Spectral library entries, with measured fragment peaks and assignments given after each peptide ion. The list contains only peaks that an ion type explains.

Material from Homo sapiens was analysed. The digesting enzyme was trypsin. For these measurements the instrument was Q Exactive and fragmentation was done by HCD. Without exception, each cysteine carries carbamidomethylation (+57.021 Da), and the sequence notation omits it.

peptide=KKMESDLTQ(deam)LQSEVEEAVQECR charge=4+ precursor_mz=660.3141
```
101.071[9] = immonium Q
102.055[33] = immonium E
129.102[17] = b2++
175.119[15] = y1
201.123[39] = int DL-CO
217.082[9] = int ES
229.118[17] = int DL
231.097[9] = int TQ(deam)
241.082[9] = int EE-H2O
242.150[7] = int LQ
259.092[10] = int EE
287.623[8] = y4-H2O++
296.629[6] = y4++
316.150[4] = int SDL
318.122[4] = y2-NH3
335.149[26] = y2
346.163[6] = y5++
458.229[5] = b8-H2O++
464.191[38] = y3
531.760[9] = b9++
574.239[10] = y4-H2O
575.223[16] = y4-NH3
588.303[7] = b10++
592.249[100] = y4
652.331[12] = b11++
686.842[7] = b12-H2O++
691.317[45] = y5
695.847[6] = b12++
719.339[6] = b6
751.362[10] = b13-H2O++
760.368[20] = b13++
762.355[32] = y6
801.396[5] = b14-NH3++
809.901[14] = b14++
832.422[8] = b7
873.387[4] = y7-H2O
874.425[17] = b15++
891.397[25] = y7
930.435[4] = b16-NH3++
933.472[6] = b8
938.945[15] = b16++
974.465[9] = b17++
1020.439[20] = y8
1062.510[12] = b9
1119.506[7] = y9
1175.593[8] = b10
1303.656[5] = b11
```
Chance of being right: 0.99

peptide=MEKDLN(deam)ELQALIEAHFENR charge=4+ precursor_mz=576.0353
```
101.071[27] = immonium Q
102.055[15] = immonium E
104.053[45] = immonium M
110.071[11] = immonium H
157.133[21] = int AL-CO
175.119[30] = y1
185.128[19] = int AL
200.103[15] = int QA
225.123[17] = int EL-H2O
229.118[10] = int DL
242.149[28] = int LQ
243.133[18] = int EL
261.090[12] = b2
289.161[28] = y2
313.187[18] = int LQA
351.669[30] = y5++
358.160[10] = int LN(deam)E
387.187[22] = y6++
418.204[11] = y3
431.186[10] = b7++
442.704[14] = y7-H2O++
451.709[26] = y7++
504.210[9] = b4
508.251[63] = y8++
564.792[29] = y9++
565.268[54] = y4
600.310[68] = y10++
655.334[24] = y11-H2O++
655.827[46] = y11-NH3++
664.339[12] = y11++
702.330[64] = y5
732.321[14] = b6
773.366[70] = y6
843.349[10] = b7-H2O
861.365[63] = b7
902.409[100] = y7
974.448[13] = b8
1015.493[51] = y8
1128.572[15] = y9
1199.613[10] = y10
```
Chance of being right: 0.98

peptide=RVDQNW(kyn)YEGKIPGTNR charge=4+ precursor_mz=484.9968
```
101.071[3] = immonium Q
102.055[2] = immonium E
112.087[2] = immonium R-NH3
120.081[3] = b2-NH3++
136.076[22] = immonium Y
175.119[8] = y1
186.124[18] = int GK
228.182[4] = a2
256.177[10] = b2
265.118[6] = int YE-CO
272.645[12] = y5++
293.113[4] = int YE
297.156[6] = int EGK-H2O
299.206[4] = int GKI
307.156[2] = b5++
315.165[4] = int EGK
354.176[3] = b3-NH3
371.203[26] = b3
390.209[3] = y3
421.745[3] = y8++
428.250[6] = int EGKI
447.231[11] = y4
477.261[4] = y9-H2O++
478.229[3] = int YEGK
499.261[20] = b4
526.272[3] = y5-H2O
527.256[6] = y5-NH3
544.283[100] = y5
567.798[9] = y10++
596.278[8] = b5-NH3
613.304[25] = b5
657.366[17] = y6
803.377[7] = b6
842.483[8] = y8
```
Chance of being right: 0.90